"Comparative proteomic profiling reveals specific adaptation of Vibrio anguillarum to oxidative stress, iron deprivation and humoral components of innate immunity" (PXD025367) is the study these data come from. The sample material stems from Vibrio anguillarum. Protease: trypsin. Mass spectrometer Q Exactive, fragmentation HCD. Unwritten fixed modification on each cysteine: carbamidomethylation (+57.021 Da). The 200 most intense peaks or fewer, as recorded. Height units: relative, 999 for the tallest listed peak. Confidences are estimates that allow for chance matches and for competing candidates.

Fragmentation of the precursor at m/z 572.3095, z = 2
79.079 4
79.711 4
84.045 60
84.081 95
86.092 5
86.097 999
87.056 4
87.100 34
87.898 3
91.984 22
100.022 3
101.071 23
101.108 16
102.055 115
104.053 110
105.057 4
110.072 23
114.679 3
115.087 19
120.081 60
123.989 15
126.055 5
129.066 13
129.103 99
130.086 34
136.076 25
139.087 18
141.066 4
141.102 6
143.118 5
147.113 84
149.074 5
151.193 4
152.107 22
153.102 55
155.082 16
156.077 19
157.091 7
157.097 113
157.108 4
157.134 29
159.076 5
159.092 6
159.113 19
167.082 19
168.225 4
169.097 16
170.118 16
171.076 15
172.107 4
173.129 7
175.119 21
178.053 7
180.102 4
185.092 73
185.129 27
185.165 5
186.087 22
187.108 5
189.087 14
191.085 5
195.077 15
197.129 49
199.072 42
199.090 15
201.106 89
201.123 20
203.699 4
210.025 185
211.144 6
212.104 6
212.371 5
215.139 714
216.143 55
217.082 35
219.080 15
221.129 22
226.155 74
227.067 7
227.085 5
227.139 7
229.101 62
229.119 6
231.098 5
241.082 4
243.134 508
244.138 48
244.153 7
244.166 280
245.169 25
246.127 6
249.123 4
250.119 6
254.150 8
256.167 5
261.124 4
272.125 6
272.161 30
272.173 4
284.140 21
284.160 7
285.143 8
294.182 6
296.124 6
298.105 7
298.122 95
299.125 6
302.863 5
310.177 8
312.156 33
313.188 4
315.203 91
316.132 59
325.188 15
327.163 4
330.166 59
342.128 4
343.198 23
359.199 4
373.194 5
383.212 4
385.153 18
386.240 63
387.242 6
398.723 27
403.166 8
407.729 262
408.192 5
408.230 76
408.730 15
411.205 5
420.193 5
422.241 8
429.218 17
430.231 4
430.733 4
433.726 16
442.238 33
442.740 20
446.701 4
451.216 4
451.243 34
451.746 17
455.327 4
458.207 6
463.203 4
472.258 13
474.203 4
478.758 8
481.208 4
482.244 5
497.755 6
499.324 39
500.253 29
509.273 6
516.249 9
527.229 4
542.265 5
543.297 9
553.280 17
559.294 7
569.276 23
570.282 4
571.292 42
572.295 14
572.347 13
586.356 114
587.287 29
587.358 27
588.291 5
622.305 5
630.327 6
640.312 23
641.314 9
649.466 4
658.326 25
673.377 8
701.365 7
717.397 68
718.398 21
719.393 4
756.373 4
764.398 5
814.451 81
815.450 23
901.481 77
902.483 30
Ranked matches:
  LESPMSLAAPK: near certain, 99%
Chemical formula: C50H86N12O16S
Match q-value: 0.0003
Source protein: Glycine dehydrogenase (decarboxylating) (gcvP, A0AAW4AYF6)
Protein positions: 57-67
Taxon: Vibrio anguillarum
Precursor neutral mass: 1142.604 Da
Residues whose order the peaks leave open: L1-E2
Peaks accounted for: 84.045 Imm-E-18, 84.081 Imm-K-17, 86.097 Imm-L/I, 87.100 Imm-L/I isotope, 101.108 Imm-K, 102.055 Imm-E, 104.053 Imm-M, 105.057 Imm-M isotope, 129.103 y1-18, 130.086 y1-17, 141.102 internal AP-28, 147.113 y1, 157.097 internal SP-28, 157.134 internal LA-28, 167.082 internal SP-18, 169.097 internal AP, 173.129 internal SL-28, 185.092 internal SP, 185.129 internal LA, 189.087 internal ES-28, 191.085 internal MS-28, 199.072 internal ES-18, 201.106 internal PM-28, 201.123 internal SL, 215.139 a2, 216.143 a2 isotope, 217.082 internal ES, 219.080 internal MS, 226.155 y2-18, 227.139 y2-17, 229.101 internal PM, 243.134 b2, 244.138 b2 isotope, 244.166 y2, 245.169 y2 isotope, 254.150 internal SLA-18, 256.167 internal LAA, 272.161 internal SLA, 298.122 internal SPM-18, 299.125 internal SPM-18 isotope, 312.156 b3-18, 315.203 y3, 316.132 internal SPM, 330.166 b3, 343.198 internal SLAA, 359.199 y7^2, 386.240 y4, 387.242 y4 isotope, 398.723 y8-18^2, 403.166 internal SPMS, 407.729 y8^2, 408.230 y8^2 isotope, 408.730 y8^2 2nd isotope, 429.218 internal PMSL, 442.238 y9-18^2, 442.740 y9-18^2 isotope, 451.243 y9^2, 451.746 y9^2 isotope, 499.324 y5, 500.253 internal PMSLA, 571.292 internal PMSLAA, 572.295 internal PMSLAA isotope, 586.356 y6, 587.358 y6 isotope, 717.397 y7, 718.398 y7 isotope, 814.451 y8, 815.450 y8 isotope, 901.481 y9, 902.483 y9 isotope